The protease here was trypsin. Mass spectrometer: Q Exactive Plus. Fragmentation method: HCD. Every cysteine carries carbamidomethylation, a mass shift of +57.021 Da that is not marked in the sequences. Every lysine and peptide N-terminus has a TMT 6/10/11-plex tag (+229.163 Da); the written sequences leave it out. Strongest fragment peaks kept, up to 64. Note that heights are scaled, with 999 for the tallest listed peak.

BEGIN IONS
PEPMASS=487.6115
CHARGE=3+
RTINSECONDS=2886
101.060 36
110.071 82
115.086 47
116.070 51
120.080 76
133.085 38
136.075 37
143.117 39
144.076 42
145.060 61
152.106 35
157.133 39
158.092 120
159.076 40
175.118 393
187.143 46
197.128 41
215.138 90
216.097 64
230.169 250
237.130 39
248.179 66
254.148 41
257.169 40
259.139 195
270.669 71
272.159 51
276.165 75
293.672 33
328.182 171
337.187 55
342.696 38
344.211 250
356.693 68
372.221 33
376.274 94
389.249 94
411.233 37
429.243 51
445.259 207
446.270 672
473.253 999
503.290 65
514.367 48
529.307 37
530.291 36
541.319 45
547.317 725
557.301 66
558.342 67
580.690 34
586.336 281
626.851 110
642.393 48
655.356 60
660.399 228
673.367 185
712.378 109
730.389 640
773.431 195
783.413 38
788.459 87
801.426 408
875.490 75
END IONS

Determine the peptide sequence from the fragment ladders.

Given a precursor m/z of 487.6115 and a charge of 3+, the neutral mass equals 1459.813 Da.

y ions in order from the C-terminus, measured from water plus a proton (19.018):
y1 175.118: +156.100 = R
y2 276.165: +101.047 = T
y3 389.249: +113.084 = L/I
y4 446.270: +57.021 = G
y5 547.317: +101.047 = T
y6 660.399: +113.082 = L/I
y(n) 788.459: +128.060 = perhaps Q, or A + G (order unknown)
y(n) 875.490: +87.031 = S
Step from the final y ion to the whole peptide (MH+): 585.33 = an unassigned stretch

b-ion ladder, read starting at the N-terminus, from a single proton (1.007):
b1 344.211: +343.204 = N with the terminal +229.16
b2 473.253: +129.042 = E
b3 586.336: +113.083 = L/I
b4 673.367: +87.031 = S
b5 730.389: +57.022 = G
b6 801.426: +71.037 = A

Matched to NELSGALTGLTR, 1459.820 Da calc. The steps do not tell L from I, so the letters chosen there are not shown by the ladders.

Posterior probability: 99%
Marked peaks:
473.253 → b2
547.317 → y5
446.270 → y4
730.389 → b5
801.426 → b6
175.118 → y1
586.336 → b3
344.211 → b1
230.169 → whole tag
660.399 → y6
445.259 → a2
773.431 → a6
259.139 → y2-NH3
673.367 → b4
158.092 → y1-NH3
712.378 → b5-H2O
389.249 → y3
215.138 → int LT
788.459 → y8
276.165 → y2
875.490 → y9
558.342 → a3
216.097 → int SGA
145.060 → int SG
655.356 → b4-H2O
272.159 → int LTG
429.243 → y4-NH3
642.393 → y6-H2O
187.143 → int LT-CO
197.128 → int LT-H2O
254.148 → int LTG-H2O
159.076 → int TG
783.413 → b6-H2O
529.307 → y5-H2O
530.291 → y5-NH3
372.221 → y3-NH3